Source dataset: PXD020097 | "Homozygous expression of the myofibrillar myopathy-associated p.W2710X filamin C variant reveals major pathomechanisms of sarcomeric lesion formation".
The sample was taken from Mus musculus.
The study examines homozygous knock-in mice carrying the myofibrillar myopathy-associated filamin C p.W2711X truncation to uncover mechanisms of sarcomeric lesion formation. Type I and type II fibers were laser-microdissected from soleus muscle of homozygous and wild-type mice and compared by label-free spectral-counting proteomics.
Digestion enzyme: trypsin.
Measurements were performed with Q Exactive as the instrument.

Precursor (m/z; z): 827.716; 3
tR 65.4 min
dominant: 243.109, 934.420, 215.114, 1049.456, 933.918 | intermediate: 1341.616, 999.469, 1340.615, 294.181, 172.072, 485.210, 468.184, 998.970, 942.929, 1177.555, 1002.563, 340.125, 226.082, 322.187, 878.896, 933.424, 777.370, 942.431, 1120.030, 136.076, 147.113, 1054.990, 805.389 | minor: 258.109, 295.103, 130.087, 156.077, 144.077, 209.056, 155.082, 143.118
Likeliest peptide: [Carbamidomethyl]-NANQIQSDNVYKDEYNSFFK, 45%; or something unlisted, 55%
Fragment annotation:
  130.087 y1-NH3
  136.076 imm(Y)
  144.077 a1
  147.113 y1
  172.072 b1
  215.114 a2
  226.082 b2-NH3
  243.109 b2
  294.181 y2
  340.125 b3-NH3
  468.184 b4-NH3
  485.210 b4
  777.370 y12^2+
  805.389 y6
  933.424 y15-H2O^2+
  933.918 y15-NH3^2+
  934.420 y15-NH3^2+ 13C
  942.431 y15^2+
  942.929 y15^2+ 13C
  998.970 y16^2+
  999.469 y16^2+ 13C
  1049.456 y8
  1120.030 y18^2+
  1177.555 y9
  1340.615 y10
  1341.616 y10 13C